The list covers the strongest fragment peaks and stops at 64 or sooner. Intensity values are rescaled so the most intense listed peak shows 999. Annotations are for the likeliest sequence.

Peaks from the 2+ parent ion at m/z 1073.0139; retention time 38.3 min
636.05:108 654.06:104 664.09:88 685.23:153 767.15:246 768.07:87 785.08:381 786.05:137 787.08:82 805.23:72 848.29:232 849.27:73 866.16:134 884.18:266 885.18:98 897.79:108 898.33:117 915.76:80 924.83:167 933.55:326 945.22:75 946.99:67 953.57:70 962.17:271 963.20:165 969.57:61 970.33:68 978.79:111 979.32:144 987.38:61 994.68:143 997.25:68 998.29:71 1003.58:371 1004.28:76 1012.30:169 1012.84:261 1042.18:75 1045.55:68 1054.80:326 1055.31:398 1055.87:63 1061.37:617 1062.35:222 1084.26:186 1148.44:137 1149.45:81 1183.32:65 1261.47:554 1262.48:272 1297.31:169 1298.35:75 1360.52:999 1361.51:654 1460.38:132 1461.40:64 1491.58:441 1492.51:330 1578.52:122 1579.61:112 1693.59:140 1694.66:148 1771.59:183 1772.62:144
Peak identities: y7 654.06; y8 785.08; y9 884.18; y10 997.25; y11 1084.26; y12 1183.32; y13 1297.31; y14 1460.38; y17 1771.59; y19²⁺ 978.79; b7 685.23; b8 848.29; b9 962.17; b10 1061.37; b11 1148.44; b12 1261.47; b13 1360.52; b14 1491.58; b15 1578.52; b16 1693.59; b17²⁺ 897.79; b18²⁺ 933.55; b20²⁺ 1012.30; y7-H2O 636.05; y8-H2O 767.15; y9-H2O 866.16; b9-NH3 945.22; y8-H2O M+1 768.07; y8 M+1 786.05; b8 M+1 849.27; y9 M+1 885.18; b9 M+1 963.20; b10 M+1 1062.35; b11 M+1 1149.45; b12 M+1 1262.48; y13 M+1 1298.35; b13 M+1 1361.51; y14 M+1 1461.40; b14 M+1 1492.51; b15 M+1 1579.61; b16 M+1 1694.66; y17 M+1 1772.62
Peptide matches:
  STGKPTLYNVSLVMSDTAGTC - almost certain, 99%
Calculated mass: 2144.0130 Da; Precursor mass error: +0.1 ppm; Intensity explained: 76%; Bond coverage: 15 of 20; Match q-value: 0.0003; From protein: Immunoglobulin mu heavy chain (P0DOX6); Location: 555-575; Organism: Homo sapiens; Measured neutral mass: 2144.013 Da; Order not shown by the fragments: S1-T2, G3-K4, P5-L7, G19-T20

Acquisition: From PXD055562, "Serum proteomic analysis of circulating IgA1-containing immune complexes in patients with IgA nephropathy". The analysed material came from Homo sapiens. The proteins had been digested by trypsin. The spectra were recorded on LTQ Orbitrap Velos. MS2 resolution: low (0.5 m/z tolerance).